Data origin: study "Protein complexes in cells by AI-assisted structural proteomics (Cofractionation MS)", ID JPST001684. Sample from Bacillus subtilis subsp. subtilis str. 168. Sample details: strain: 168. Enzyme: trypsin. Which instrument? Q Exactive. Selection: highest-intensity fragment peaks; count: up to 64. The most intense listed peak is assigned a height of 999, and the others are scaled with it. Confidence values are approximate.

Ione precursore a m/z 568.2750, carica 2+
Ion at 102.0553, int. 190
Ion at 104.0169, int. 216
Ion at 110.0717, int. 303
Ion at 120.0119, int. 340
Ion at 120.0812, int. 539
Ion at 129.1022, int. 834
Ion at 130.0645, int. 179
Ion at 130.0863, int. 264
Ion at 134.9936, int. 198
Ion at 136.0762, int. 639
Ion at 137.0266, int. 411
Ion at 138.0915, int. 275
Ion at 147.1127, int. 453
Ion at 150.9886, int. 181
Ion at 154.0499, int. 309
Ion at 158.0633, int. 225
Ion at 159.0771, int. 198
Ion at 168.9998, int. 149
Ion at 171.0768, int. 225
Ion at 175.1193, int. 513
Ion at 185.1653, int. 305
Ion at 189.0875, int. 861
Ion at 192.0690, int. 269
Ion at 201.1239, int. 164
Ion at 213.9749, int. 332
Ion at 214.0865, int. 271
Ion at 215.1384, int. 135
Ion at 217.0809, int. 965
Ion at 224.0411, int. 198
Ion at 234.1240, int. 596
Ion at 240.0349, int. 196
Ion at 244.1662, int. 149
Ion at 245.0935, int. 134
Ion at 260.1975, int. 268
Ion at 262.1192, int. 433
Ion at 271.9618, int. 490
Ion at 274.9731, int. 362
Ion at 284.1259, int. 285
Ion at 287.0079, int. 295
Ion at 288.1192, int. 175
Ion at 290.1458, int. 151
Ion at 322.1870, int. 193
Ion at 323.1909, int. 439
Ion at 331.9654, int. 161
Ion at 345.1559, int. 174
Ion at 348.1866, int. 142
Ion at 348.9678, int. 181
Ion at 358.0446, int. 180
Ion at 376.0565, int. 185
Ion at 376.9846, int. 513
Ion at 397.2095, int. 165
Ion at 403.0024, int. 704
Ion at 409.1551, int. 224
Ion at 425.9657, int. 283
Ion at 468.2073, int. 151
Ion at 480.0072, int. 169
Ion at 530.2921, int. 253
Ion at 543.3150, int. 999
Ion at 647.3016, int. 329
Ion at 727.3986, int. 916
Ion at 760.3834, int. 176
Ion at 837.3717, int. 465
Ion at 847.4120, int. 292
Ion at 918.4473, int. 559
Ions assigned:
  102.0553 E immonium
  120.0812 F immonium
  129.1022 y1-18
  130.0863 y1-17
  147.1127 y1
  234.1240 a2
  245.0935 b2-17
  260.1975 y2
  262.1192 b2
  284.1259 int. PGE
  345.1559 b3-64
  397.2095 int. PGEI
  409.1551 b3
  468.2073 int. PSPGE
  543.3150 y5
  727.3986 y7
ID: NFM[+15.9949]PSPGEIK (0.99)
Mods: oxidation on M3
Calculated monoisotopic mass: 1134.5379 Da
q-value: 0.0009
Source protein: Biotin carboxylase 1 (accC1, P49787)
Neutral mass: 1134.535 Da
Stretches of unproven order: N1-F2, P4-S5, P6-E8